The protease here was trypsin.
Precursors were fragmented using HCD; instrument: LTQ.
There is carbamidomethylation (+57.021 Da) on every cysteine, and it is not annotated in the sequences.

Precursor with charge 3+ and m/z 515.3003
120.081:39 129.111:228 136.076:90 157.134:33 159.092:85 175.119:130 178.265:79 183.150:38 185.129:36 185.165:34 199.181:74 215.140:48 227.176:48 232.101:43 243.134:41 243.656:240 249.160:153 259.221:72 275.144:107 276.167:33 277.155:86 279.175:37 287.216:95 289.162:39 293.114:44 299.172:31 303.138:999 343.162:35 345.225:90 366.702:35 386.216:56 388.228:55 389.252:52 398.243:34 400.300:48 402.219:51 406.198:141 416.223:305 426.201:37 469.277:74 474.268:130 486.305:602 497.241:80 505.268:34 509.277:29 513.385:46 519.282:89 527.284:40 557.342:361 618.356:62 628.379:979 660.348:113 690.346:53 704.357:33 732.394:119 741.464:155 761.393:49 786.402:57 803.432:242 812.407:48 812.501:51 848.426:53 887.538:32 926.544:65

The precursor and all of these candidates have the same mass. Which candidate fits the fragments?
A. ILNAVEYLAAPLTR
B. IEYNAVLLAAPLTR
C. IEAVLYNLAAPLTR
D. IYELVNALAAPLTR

Choose D, IYELVNALAAPLTR. Per candidate, the matched b and y ions number 11 for A, 13 for B, 11 for C and 17 for D.

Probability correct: 99%
Fragment assignments:
136.076,immonium Y
157.134,internal AL-28
175.119,y1
185.129,internal AL
215.140,internal LT
243.134,internal EL
243.656,y4^2
249.160,a2
276.167,y2
277.155,b2
279.175,y5^2
293.114,internal YE
299.172,internal NAL
389.252,y3
398.243,y8-17^2
406.198,b3
469.277,y4-17
486.305,y4
505.268,internal YELV
519.282,b4
557.342,y5
618.356,b5
628.379,y6
732.394,b6
741.464,y7
786.402,b7-17
803.432,b7
812.501,y8
926.544,y9